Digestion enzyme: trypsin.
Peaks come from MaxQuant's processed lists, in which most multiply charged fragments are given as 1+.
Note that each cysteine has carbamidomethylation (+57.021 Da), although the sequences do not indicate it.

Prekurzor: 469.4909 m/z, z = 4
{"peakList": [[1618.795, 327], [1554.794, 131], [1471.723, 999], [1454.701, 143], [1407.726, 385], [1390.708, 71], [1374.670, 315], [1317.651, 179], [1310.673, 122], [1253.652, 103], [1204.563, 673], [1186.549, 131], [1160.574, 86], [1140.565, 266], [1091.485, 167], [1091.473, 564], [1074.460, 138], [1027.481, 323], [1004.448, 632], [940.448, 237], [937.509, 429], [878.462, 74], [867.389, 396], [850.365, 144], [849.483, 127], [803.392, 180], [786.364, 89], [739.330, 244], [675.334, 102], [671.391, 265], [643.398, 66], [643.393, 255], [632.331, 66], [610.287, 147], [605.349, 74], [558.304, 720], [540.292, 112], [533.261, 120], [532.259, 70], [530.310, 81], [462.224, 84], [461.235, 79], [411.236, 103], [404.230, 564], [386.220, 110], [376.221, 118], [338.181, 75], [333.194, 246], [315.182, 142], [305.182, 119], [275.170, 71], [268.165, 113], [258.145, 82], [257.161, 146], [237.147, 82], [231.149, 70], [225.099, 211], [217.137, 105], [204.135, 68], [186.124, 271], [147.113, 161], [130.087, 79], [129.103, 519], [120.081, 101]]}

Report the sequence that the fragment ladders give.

The neutral mass is 1873.934 Da for the 4+ precursor at m/z 469.4909.

Starting from water plus a proton (19.018), the y series reads from the C-terminus:
y1 147.113: +128.095 = K
y2 275.170: +128.057 = Q
y3 376.221: +101.051 = T
y5 610.287: +234.066 = a gap that may be M(+15.99) + S (this step gives no order)
y6 739.330: +129.043 = E
y7 867.389: +128.059 = Q
y8 1004.448: +137.059 = H
y9 1091.473: +87.025 = S
y10 1204.563: +113.090 = L/I
y11 1317.651: +113.088 = L/I
y12 1374.670: +57.019 = G
y13 1471.723: +97.053 = P
y14 1618.795: +147.072 = F
From the last y ion to the intact peptide (MH+): 256.15 = a gap that may be K + Q (this step gives no order)

The b series goes from the N-terminus, and its starting value is a proton (1.007):
b 257.161: +256.154 = a gap that may be K + Q (this step gives no order)
b 404.230: +147.069 = F
b 558.304: +154.074 = a gap that may be G + P (this step gives no order)
b 671.391: +113.087 = L/I

Putting the steps together: [gap 256.154]FPGLLSHQE[gap 234.066]TQK. This is not a full sequence. Leu and Ile weigh the same, so both are written L.

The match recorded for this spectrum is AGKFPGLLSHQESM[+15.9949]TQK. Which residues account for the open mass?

The gap of 256.154 is AGK, calculated 256.154.
The gap of 234.066 is SM[+15.9949], calculated 234.067.
The whole peptide comes to 1873.936 Da, against 1873.934 measured.

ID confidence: 0.99
Fragment assignments: imm(F) = 120.081; y1-H2O = 129.103; y1-NH3 = 130.087; y1 = 147.113; int(GK) = 186.124; int(SH) = 225.099; b3 = 257.161; y2-NH3 = 258.145; int(PGL) = 268.165; y2 = 275.170; int(GKF) = 333.194; int(LSH) = 338.181; y3 = 376.221; b4-H2O = 386.220; b4 = 404.230; a6 = 530.310; b6-H2O = 540.292; b6 = 558.304; y5 = 610.287; a7 = 643.393; b7 = 671.391; y6-CH4SO = 675.334; y6 = 739.330; y7-CH4SO = 803.392; y7-NH3 = 850.365; y7 = 867.389; y8-CH4SO = 940.448; y8 = 1004.448; y9-CH4SO = 1027.481; y9-NH3 = 1074.460; y9 = 1091.473; y10-CH4SO = 1140.565; y10-H2O = 1186.549; y10 = 1204.563; y11-CH4SO = 1253.652; y12-CH4SO = 1310.673; y11 = 1317.651; y12 = 1374.670; y13-CH4SO = 1407.726; y13-NH3 = 1454.701; y13 = 1471.723; y14-CH4SO = 1554.794; y14 = 1618.795